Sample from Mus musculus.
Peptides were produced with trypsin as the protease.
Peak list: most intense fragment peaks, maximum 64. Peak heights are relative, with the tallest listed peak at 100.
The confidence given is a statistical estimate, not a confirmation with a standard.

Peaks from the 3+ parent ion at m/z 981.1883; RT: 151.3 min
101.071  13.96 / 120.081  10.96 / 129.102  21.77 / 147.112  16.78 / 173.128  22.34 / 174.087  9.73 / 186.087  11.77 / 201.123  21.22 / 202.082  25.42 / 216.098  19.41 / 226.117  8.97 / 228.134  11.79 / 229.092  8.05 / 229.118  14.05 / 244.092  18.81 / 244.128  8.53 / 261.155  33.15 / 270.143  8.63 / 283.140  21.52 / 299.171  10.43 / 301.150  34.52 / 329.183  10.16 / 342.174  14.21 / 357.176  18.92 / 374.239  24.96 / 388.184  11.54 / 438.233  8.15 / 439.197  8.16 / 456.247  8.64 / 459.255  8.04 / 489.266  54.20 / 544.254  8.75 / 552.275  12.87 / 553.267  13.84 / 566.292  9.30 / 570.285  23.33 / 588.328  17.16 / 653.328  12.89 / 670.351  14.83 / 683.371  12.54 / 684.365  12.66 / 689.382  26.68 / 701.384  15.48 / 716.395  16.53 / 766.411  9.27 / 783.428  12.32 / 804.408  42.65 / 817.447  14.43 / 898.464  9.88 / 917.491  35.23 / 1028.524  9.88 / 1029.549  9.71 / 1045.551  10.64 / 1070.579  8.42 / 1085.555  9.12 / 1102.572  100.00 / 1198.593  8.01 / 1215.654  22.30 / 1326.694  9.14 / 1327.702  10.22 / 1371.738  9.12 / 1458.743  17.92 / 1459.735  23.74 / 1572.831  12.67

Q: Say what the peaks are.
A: 147.11 (y(1) +K) | 261.16 (y(2) +N) | 374.24 (y(3) +L) | 489.27 (y(4) +D) | 588.33 (y(5) +V) | 689.38 (y(6) +T) | 804.41 (y(7) +D) | 917.49 (y(8) +L) | 1045.55 (y(9) +Q) | 1102.57 (y(10) +G) | 1215.65 (y(11) +L) | 1458.74 (y(13) +DQ) | 202.08 (b(2) +NS) | 301.15 (b(3) +V) | 388.18 (b(4) +S) | 701.38 (b(7) +SLL) | 1029.55 (b(10) +SQL) | 129.10 (y(1)-H2O) | 244.13 (y(2)-NH3) | 1028.52 (y(9)-NH3) | 1085.56 (y(10)-NH3) | 1326.69 (y(12)-NH3) | 283.14 (b(3)-H2O) | 570.29 (b(6)-H2O) | 683.37 (b(7)-H2O) | 898.46 (b(9)-H2O) | 174.09 (a(2)) | 173.13 (int. SL-CO) | 186.09 (int. GQ) | 201.12 (int. SL) | 216.10 (int. SQ) | 228.13 (int. LN) | 229.09 (int. NN) | 229.12 (int. LD) | 244.09 (int. DQ) | 299.17 (int. QLG) | 329.18 (int. LSQ) | 342.17 (int. LNN) | 357.18 (int. LDQ) | 456.25 (int. NLLD) | 101.07 (imm Q) | 1327.70 (y(12)-NH3 M+1) | 1459.74 (y(13) M+1)

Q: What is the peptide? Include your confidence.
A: NSVSSLLSQLNNLLDQLGQLDTVDLNK, probability 0.99

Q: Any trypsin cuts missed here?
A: It has none.

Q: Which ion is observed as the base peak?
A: Identity of m/z 1102.572: y(10) - the last 10 residues (GQLDTVDLNK), charge 1+.

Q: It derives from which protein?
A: Laminin subunit gamma-1 (Lamc1, P02468), residues 1506 to 1532.

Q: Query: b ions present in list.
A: b2, b3, b4, b7 and b10.